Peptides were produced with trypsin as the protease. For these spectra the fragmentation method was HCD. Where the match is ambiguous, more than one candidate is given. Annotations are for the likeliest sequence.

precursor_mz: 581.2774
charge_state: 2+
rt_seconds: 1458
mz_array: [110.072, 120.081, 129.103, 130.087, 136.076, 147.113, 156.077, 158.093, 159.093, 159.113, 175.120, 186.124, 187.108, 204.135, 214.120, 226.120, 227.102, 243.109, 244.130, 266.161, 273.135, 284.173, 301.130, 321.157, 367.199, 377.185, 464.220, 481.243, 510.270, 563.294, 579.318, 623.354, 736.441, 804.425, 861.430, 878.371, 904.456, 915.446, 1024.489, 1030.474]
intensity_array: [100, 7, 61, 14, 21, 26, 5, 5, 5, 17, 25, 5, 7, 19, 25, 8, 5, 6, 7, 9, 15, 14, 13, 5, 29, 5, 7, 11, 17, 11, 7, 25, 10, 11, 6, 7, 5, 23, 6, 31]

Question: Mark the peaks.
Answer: 147.113 y1 | 284.173 y2 | 861.430 y6 | 1024.489 y7 | 301.130 b2 | 129.103 y1-H2O | 130.087 y1-NH3 | 266.161 y2-H2O | 273.135 a2 | 110.072 imm(H) | 136.076 imm(Y) | 159.093 imm(W)

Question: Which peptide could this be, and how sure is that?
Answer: HYYDWLHK 0.98

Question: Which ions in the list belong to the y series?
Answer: y1, y2, y6 and y7.

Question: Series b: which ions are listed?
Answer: b2.

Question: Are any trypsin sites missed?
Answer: Zero missed sites.

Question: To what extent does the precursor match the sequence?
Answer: Calculated m/z: 581.2774; error: -0.1 ppm.